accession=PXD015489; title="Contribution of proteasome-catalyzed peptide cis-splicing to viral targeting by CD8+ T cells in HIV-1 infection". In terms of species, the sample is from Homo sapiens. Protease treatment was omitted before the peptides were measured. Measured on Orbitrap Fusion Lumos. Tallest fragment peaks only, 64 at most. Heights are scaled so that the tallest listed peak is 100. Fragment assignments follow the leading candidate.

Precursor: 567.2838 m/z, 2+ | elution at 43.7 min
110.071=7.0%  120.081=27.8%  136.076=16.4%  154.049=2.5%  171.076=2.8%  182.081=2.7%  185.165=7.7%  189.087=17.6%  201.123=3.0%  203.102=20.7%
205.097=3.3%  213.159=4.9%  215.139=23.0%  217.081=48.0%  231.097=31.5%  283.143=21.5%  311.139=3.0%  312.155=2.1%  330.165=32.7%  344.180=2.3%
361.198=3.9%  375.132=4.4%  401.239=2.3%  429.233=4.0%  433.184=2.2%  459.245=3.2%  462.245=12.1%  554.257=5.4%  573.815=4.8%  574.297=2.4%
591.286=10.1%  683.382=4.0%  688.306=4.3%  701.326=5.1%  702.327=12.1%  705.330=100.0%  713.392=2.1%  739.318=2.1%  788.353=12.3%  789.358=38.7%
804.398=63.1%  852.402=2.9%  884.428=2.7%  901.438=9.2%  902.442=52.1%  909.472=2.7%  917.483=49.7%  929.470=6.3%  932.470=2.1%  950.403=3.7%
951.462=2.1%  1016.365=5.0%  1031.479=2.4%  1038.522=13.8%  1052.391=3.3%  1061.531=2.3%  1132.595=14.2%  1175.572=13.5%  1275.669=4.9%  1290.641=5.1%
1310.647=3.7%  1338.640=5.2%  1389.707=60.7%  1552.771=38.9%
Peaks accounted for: y1 at 205.097 | y2 at 361.198 | y3 at 462.245 | y4 at 591.286 | y5 at 705.330 | y6 at 804.398 | y7 at 917.483 | y7++ at 459.245 | b2 at 217.081 | b3 at 330.165 | b4 at 429.233 | b8 at 929.470 | y5-NH3 at 688.306 | b3-H2O at 312.155 | a2 at 189.087 | a4 at 401.239 | int. LV-CO at 185.165 | int. ET-CO at 203.102 | int. LV at 213.159 | int. ET at 231.097
Candidates, best first:
1. SELVNETRW, 99%
Mods: none
Elemental formula: C49H76N14O17
Monoisotopic mass: 1132.5513 Da
Mass error: +1.6 ppm
Share of listed intensity explained: 48%
Cleavages seen: 7 of 8